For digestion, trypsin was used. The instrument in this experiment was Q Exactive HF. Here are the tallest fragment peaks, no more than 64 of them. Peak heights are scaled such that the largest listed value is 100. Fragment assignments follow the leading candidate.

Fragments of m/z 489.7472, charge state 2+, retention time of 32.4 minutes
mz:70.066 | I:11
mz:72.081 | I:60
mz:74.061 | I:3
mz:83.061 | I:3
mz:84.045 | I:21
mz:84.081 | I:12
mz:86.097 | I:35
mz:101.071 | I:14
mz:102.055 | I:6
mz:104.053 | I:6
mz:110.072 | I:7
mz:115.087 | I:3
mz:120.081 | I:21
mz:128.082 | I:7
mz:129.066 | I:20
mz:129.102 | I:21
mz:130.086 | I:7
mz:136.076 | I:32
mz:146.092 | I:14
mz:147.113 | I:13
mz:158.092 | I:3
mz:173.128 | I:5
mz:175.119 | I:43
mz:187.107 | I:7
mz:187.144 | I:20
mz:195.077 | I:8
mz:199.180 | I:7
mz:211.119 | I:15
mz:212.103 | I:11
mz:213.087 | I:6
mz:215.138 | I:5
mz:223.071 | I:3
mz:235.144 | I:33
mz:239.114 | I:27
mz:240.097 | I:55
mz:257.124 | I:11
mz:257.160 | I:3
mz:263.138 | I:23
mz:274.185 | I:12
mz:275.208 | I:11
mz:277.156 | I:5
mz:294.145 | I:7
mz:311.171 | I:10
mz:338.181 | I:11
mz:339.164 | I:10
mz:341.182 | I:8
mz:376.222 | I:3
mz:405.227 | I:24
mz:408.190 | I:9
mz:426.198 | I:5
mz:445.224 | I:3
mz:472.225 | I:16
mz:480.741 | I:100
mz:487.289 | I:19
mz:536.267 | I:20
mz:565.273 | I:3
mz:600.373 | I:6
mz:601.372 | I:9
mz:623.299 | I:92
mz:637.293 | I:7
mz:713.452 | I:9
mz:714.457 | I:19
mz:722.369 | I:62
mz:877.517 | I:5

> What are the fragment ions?
175.119: y1, 274.185: y2, 405.227: y3, 536.267: y4, 623.299: y5, 722.369: y6, 257.124: b2, 158.092: y1-17, 257.160: y2-17, 239.114: b2-18, 240.097: b2-17, 338.181: b3-18, 339.164: b3-17, 426.198: b4-17, 101.071: a1, 480.741: precursor-18^2+, 187.107: int. VS, 72.081: Imm-V, 84.045: Imm-Q-17, 104.053: Imm-M

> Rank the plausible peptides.
- QQVSMMVR (almost certain)
Looks chimeric with: VYLLPDKK (2+), giving 147.113: y1, 263.138: b2, 275.208: y2, 376.222: b3, 487.289: y4, 600.373: y5, 713.452: y6